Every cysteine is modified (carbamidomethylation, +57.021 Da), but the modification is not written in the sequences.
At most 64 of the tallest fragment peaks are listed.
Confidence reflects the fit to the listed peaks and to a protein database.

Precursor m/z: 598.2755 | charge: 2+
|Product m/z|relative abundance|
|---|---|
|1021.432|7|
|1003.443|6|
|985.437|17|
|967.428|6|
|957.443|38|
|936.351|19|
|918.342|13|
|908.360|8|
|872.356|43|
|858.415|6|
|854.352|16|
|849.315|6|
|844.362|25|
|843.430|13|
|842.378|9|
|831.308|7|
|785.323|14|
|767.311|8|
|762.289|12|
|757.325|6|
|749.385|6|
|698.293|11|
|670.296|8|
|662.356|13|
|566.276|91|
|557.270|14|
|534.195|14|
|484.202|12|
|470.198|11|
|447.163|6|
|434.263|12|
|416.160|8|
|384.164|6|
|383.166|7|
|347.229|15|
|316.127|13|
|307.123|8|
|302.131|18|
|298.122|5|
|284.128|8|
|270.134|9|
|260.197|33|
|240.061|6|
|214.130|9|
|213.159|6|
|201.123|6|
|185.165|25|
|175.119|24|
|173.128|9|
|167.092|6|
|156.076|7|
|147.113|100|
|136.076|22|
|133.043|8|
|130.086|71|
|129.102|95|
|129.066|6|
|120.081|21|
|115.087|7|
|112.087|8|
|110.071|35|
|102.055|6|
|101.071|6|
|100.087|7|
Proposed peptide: [Formyl]-M[Oxidation]RDSPMSSLK (confidence 85%)
Modified residues: formylation on the N-terminus and oxidation on M1
Precursor error: -0.7 ppm
Intensity explained: 60%
Protein's organism: Mus musculus
Measured neutral mass: 1194.536 Da
Order taken from the database: M1-D3
Labelled peaks:
mz,ion
112.09,immonium R-NH3
129.10,y1-H2O
130.09,y1-NH3
147.11,y1
260.20,y2
307.12,b5-H2O 2+
316.13,b5 2+
347.23,y3
383.17,b3-CH4SO
416.16,b7-H2O 2+
434.26,y4
447.16,b3
470.20,b4-CH4SO
534.20,b4
566.28,prec-CH4SO 2+
662.36,y6
698.29,b6-CH4SO
749.39,y7
762.29,b6
785.32,b7-CH4SO
831.31,b7-H2O
849.32,b7
872.36,b8-CH4SO
908.36,a8
918.34,b8-H2O
936.35,b8
985.44,b9-CH4SO

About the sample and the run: Species sampled: Mus musculus. For digestion, trypsin was used. Fragmentation by HCD; spectra measured on Q Exactive HF.